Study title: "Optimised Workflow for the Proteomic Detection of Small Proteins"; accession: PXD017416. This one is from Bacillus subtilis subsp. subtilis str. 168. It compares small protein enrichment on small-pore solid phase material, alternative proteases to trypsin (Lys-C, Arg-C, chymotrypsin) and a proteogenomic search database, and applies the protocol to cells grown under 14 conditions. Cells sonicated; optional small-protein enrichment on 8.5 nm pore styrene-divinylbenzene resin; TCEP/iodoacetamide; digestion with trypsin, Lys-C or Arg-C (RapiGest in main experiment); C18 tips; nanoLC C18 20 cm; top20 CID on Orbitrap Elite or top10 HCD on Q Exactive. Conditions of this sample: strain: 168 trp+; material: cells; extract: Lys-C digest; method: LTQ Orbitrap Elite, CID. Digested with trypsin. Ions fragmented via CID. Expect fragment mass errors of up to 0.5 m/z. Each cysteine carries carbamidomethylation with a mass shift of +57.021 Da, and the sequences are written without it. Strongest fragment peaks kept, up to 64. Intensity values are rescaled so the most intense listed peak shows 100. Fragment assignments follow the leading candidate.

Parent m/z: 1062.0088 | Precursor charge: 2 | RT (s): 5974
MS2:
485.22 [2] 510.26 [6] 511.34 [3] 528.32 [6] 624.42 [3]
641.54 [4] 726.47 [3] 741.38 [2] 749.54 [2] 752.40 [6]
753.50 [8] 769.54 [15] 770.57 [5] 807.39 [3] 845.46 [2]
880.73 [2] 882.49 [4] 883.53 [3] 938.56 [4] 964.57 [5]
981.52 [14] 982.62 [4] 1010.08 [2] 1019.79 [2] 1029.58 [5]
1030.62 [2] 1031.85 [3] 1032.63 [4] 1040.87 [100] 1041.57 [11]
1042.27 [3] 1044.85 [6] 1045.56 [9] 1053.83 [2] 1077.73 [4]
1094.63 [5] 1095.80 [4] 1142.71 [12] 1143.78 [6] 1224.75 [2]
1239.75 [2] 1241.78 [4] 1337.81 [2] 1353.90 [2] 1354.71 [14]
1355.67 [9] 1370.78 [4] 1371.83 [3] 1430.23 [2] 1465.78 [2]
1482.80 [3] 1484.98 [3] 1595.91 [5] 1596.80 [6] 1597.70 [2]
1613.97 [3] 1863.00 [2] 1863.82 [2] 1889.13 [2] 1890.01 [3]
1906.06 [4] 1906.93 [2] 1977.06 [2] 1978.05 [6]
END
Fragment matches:
y6+: 753.50
y7+ +E: 882.49
y8+ +F: 1029.58
y9+ +L: 1142.71
y11+ +PD: 1354.71
y12+ +Q: 1482.80
b5+: 528.32
b6+ +I: 641.54
b7+ +Q: 769.54
b9+ +PD: 981.52
b10+ +L: 1094.63
b11+ +F: 1241.78
b12+ +E: 1370.78
b14+ +NE: 1613.97
b17+ +YEA: 1977.06
y10-H2O+: 1239.75
y12-NH3+: 1465.78
b6-NH3+: 624.42
b7-NH3+: 752.40
b9-NH3+: 964.57
b10-NH3+: 1077.73
b11-NH3+: 1224.75
b14-NH3+: 1596.80
b7+ 13C: 770.57
y7+ 13C: 883.53
b9+ 13C: 982.62
y8+ 13C: 1030.62
b10+ 13C: 1095.80
y9+ 13C: 1143.78
y11+ 13C: 1355.67
b12+ 13C: 1371.83
b14-NH3+ 13C: 1597.70
Ranking: {"(+43.01)-GVRGDIQPDLFENEYEAK": "more likely than not"}